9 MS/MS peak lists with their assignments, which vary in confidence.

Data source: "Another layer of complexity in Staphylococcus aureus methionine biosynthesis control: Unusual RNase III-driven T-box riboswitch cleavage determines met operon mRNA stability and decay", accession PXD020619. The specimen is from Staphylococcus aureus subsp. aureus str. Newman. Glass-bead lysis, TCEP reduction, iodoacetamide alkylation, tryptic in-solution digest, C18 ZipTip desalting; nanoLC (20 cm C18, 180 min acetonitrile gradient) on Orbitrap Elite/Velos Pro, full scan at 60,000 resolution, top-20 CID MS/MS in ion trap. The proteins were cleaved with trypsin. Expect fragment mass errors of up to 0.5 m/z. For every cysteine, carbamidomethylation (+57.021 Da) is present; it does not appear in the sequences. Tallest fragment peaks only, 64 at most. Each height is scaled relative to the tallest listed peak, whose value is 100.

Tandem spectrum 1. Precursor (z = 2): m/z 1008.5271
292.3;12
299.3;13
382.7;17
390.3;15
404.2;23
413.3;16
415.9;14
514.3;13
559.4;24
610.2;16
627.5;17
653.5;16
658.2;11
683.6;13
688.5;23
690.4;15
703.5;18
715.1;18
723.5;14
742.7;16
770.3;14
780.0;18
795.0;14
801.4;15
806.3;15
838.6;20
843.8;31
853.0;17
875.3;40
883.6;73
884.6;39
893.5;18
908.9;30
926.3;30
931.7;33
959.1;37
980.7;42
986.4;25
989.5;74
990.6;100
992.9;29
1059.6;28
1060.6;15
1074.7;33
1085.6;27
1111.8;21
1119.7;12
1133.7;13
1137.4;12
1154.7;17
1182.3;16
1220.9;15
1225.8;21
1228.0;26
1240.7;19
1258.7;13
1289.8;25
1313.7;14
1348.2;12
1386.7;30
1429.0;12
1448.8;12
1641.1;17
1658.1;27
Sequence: not identified

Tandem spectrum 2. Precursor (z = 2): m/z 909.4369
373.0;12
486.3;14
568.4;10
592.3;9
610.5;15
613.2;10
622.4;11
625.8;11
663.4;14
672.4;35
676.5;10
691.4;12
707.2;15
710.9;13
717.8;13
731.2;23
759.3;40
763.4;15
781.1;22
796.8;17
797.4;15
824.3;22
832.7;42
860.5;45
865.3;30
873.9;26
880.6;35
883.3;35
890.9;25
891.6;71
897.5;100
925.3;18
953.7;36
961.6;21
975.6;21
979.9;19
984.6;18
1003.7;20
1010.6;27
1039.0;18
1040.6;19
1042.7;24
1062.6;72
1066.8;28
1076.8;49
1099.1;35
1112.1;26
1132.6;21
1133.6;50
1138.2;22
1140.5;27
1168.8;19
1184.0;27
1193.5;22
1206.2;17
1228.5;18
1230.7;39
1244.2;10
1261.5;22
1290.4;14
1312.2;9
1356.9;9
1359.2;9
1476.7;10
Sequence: unknown

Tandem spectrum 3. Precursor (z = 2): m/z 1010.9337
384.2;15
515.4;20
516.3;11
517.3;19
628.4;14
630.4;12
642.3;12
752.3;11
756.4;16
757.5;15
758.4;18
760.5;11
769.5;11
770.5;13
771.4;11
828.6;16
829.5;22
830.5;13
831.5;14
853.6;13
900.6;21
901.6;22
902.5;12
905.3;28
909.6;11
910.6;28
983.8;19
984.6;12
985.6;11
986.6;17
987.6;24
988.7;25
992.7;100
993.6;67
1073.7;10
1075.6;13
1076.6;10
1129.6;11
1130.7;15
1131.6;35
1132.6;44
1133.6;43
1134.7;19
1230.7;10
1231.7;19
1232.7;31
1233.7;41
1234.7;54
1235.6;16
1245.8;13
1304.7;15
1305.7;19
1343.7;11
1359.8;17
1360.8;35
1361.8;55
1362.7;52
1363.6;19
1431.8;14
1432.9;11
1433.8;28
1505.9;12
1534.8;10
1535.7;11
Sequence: unidentified

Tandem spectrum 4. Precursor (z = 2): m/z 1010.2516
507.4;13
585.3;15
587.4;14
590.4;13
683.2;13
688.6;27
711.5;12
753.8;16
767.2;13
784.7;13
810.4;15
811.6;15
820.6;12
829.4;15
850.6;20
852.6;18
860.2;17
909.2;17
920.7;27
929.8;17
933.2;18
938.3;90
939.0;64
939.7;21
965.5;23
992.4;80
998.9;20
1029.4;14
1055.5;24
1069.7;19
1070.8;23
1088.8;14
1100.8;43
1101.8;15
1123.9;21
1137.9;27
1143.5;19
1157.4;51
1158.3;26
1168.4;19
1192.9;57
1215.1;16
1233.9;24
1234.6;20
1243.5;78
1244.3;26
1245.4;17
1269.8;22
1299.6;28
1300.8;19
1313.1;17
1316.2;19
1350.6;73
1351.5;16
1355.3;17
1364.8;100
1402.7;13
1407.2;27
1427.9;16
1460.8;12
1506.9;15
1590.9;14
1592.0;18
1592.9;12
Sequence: no reliable match

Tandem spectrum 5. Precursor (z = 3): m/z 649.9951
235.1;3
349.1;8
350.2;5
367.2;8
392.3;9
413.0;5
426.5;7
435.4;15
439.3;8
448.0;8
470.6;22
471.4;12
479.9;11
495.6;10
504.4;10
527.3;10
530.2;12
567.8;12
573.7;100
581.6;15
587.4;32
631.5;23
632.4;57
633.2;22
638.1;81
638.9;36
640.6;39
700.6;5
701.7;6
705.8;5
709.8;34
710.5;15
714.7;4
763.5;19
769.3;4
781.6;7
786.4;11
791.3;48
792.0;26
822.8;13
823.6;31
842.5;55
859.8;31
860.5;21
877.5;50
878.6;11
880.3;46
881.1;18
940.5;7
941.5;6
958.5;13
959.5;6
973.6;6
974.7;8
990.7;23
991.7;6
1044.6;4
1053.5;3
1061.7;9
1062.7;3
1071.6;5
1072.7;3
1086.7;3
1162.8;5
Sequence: no confident match

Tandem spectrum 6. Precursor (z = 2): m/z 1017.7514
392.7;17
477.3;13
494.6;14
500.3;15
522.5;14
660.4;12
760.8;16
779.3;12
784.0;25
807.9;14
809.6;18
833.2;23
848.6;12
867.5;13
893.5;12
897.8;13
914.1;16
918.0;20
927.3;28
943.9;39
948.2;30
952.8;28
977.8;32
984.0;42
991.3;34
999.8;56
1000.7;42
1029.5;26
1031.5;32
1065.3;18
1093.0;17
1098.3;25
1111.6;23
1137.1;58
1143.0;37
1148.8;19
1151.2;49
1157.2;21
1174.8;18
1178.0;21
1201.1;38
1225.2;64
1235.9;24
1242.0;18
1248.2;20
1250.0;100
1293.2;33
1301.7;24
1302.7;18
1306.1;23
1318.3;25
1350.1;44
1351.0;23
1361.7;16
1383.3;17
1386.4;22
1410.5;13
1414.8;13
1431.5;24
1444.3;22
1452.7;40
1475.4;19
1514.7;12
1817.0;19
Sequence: unassigned

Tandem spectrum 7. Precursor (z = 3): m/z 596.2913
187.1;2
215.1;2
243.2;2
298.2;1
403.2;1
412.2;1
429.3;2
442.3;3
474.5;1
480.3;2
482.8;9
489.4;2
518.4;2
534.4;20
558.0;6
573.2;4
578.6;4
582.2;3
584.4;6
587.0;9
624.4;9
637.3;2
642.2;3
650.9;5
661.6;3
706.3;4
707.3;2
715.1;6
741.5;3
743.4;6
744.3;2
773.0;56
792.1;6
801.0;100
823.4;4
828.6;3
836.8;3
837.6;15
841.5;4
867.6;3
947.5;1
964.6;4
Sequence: no peptide assigned

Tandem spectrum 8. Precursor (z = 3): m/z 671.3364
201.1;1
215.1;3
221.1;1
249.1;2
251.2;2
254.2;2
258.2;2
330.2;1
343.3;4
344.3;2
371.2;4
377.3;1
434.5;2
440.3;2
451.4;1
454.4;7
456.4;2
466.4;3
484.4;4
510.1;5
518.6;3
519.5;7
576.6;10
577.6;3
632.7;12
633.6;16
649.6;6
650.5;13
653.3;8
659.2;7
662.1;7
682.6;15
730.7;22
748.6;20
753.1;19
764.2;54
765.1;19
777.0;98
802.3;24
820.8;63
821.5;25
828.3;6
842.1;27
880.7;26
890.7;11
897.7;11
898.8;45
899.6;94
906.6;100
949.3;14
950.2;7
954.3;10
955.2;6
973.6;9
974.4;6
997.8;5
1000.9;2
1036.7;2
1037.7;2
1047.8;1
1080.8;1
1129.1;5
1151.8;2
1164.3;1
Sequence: no reliable match

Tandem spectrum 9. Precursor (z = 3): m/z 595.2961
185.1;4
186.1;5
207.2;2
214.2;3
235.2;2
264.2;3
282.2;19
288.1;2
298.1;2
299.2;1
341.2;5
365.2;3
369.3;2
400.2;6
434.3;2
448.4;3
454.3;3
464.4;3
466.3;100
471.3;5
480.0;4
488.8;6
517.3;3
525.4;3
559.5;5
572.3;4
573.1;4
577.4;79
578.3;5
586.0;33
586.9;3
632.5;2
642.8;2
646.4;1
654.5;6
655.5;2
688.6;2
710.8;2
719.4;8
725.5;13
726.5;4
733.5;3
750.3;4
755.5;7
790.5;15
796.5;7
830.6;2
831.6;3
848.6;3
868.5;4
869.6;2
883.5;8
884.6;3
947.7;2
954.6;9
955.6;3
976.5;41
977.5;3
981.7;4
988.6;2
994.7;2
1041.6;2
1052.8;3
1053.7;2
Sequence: unidentified